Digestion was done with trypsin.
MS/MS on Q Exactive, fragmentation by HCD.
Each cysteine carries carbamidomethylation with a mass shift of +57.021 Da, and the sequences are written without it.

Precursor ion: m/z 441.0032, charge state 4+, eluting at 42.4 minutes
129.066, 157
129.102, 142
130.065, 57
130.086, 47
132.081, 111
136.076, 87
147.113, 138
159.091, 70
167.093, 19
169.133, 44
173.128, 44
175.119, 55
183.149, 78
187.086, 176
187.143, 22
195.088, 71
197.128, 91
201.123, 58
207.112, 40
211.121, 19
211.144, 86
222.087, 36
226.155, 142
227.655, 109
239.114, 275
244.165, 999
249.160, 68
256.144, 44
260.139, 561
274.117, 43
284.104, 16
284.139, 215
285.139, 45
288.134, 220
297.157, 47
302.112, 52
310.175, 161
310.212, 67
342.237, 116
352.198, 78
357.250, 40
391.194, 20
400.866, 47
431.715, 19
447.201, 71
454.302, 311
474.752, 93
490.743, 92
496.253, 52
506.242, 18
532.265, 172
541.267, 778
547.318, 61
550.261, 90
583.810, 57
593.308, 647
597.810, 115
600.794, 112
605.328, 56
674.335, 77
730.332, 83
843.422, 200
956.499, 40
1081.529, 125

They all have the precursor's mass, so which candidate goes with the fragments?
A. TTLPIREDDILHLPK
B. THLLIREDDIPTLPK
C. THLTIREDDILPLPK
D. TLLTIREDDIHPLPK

Option C. b and y ions matched: 3 for A, 5 for B, 10 for C and 6 for D.

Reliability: very strong
Assigned peaks:
244.165 → y2
541.267 → b9²⁺
454.302 → y4
239.114 → b2
532.265 → b9-H2O²⁺
226.155 → y2-H2O
129.102 → y1-H2O
147.113 → y1
1081.529 → b9
597.810 → b10²⁺
227.655 → y4²⁺
474.752 → b8-H2O²⁺
352.198 → b3
130.086 → y1-NH3
357.250 → y3
211.121 → a2